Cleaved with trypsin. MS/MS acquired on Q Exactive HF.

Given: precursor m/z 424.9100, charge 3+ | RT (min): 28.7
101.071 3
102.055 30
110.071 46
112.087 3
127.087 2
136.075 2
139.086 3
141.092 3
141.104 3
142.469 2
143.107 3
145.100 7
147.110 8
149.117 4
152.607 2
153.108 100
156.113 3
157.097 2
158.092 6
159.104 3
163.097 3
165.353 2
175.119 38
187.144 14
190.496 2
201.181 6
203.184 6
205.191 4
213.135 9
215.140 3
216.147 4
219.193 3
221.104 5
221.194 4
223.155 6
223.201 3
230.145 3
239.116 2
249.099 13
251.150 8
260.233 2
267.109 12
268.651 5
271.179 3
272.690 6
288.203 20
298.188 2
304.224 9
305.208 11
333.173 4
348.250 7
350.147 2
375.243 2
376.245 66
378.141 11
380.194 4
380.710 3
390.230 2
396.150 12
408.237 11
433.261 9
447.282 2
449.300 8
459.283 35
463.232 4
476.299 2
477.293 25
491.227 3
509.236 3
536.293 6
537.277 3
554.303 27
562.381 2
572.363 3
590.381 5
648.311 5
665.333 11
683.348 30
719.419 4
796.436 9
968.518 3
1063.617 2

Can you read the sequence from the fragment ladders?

Since the precursor at m/z 424.9100 has charge 3+, its neutral mass is 1271.708 Da.

The y-ion series, read from the C-terminus, with a start of 19.018 (water plus a proton):
y1 175.119: +156.101 = R
y2 288.203: +113.084 = L/I
y4 554.303: +266.100 = a gap that may be E + H (this step gives no order)
y5 683.348: +129.045 = E
y6 796.436: +113.088 = L/I
What is left from the last y ion to MH+: 476.28 = a gap that may be A + T, after taking off the terminal +304.21 (this step gives no order)

For the b series, read from the N-terminus and start from a proton (1.007):
b1 376.245: +375.238 = A with the terminal +304.21
b2 477.293: +101.048 = T
b3 590.381: +113.088 = L/I
b4 719.419: +129.038 = E

Reading, N- to C-terminus: [iTRAQ8plex]-ATLE[266.100]LR (unresolved stretches are given as masses). Leu and Ile weigh the same, so both are written L.

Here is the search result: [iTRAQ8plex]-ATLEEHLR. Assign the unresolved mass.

266.100 Da is EH, whose residues add up to 266.102.
Whole peptide: calculated 1271.714 Da, measured 1271.708.

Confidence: 99%
Fragment matches:
  376.245 b1
  110.071 H immonium
  175.119 y1
  459.283 b2-H2O
  683.348 y5
  102.055 E immonium
  554.303 y4
  477.293 b2
  288.203 y2
  187.144 int. TL-CO
  249.099 int. EH-H2O
  396.150 int. EEH
  267.109 int. EH
  408.237 y3-NH3
  378.141 int. EEH-H2O
  665.333 y5-H2O
  213.135 y3^2
  796.436 y6
  449.300 a2
  251.150 int. HL
  348.250 a1
  223.155 int. HL-CO
  536.293 y4-H2O
  158.092 y1-NH3
  590.381 b3
  268.651 y4-H2O^2
  333.173 y5-H2O^2
  719.419 b4
  380.194 int. EHL
  509.236 int. LEEH
  215.140 int. TL
  271.179 y2-NH3
  572.363 b3-H2O
  112.087 R-NH3 immonium
  537.277 y4-NH3
  239.116 int. EH-CO
  562.381 a3